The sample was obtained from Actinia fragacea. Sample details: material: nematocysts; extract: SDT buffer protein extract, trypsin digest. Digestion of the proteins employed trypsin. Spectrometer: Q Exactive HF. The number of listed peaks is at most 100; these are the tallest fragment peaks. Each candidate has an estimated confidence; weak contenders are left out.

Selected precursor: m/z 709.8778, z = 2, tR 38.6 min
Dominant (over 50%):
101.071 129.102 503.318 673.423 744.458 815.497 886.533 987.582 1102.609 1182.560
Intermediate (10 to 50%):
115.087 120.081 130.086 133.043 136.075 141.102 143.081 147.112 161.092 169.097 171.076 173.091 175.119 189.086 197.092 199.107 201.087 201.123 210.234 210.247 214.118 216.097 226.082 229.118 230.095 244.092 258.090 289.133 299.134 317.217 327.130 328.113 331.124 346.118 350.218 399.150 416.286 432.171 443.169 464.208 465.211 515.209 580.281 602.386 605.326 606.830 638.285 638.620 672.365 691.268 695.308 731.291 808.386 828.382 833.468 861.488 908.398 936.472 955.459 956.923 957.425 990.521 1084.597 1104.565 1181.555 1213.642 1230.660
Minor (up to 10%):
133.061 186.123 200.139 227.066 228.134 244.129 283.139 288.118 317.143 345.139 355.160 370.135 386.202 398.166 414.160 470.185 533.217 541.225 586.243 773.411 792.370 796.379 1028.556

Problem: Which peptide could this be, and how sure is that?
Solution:
1. TSQDTAAAAVSVGLK - confident

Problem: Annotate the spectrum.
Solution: 101.07 -> imm(Q) | 129.10 -> y1-H2O | 130.09 -> y1-NH3 | 147.11 -> y1 | 161.09 -> a2 | 171.08 -> b2-H2O | 189.09 -> b2 | 214.12 -> int AAA | 244.13 -> int TAA | 288.12 -> int DTA | 299.13 -> b3-H2O | 317.14 -> b3 | 317.22 -> y3 | 327.13 -> int QDT-H2O | 331.12 -> int SQD | 345.14 -> int QDT | 414.16 -> b4-H2O | 416.29 -> y4 | 432.17 -> b4 | 503.32 -> y5 | 515.21 -> b5-H2O | 533.22 -> b5 | 586.24 -> b6-H2O | 602.39 -> y6 | 606.83 -> y13-H2O^2 | 673.42 -> y7 | 744.46 -> y8 | 815.50 -> y9 | 886.53 -> y10 | 987.58 -> y11 | 1084.60 -> y12-H2O | 1102.61 -> y12 | 1213.64 -> y13-NH3 | 1230.66 -> y13